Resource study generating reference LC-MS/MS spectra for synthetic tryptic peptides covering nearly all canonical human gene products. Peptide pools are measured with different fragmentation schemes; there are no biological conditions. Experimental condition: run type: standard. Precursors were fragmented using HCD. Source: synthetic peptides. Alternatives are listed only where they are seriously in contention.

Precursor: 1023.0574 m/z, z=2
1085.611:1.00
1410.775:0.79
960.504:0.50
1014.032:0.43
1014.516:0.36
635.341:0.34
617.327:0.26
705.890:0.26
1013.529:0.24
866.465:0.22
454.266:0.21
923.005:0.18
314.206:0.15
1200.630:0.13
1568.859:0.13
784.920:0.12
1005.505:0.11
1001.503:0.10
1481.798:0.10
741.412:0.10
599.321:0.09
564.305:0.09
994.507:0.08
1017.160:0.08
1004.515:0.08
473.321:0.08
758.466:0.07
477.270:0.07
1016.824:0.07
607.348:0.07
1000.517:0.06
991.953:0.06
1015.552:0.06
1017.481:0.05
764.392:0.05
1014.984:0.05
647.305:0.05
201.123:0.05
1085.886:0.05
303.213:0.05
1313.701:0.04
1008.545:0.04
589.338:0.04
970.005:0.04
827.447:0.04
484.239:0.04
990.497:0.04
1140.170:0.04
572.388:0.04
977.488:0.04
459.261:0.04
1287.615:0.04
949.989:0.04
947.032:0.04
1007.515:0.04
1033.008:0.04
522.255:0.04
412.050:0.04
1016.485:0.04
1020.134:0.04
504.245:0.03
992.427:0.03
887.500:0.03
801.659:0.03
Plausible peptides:
1. SLLYSAPIDPTEWVGLRK, probability 0.99
PTMs: none | Molecular formula: C95H149N23O27 | Share of listed intensity explained: 67% | Precursor neutral mass: 2044.100 Da | Residues the ladder does not order: S1-L2, P10-T11, G15-L16
Peaks accounted for:
mz,ion
201.123,b2+
303.213,y2+
314.206,b3+
459.261,b4-H2O+
473.321,y4+
477.270,b4+
564.305,b5+
572.388,y5+
607.348,a6+
617.327,b6-H2O+
635.341,b6+
705.890,y12++
741.412,y13++
758.466,y6+
784.920,y14++
866.465,y15++
887.500,y7+
923.005,y16++
949.989,b17++
960.504,b9+
1014.032,parent-H2O++
1085.611,y9+
1200.630,y10+
1313.701,y11+
1410.775,y12+
1481.798,y13+
1568.859,y14+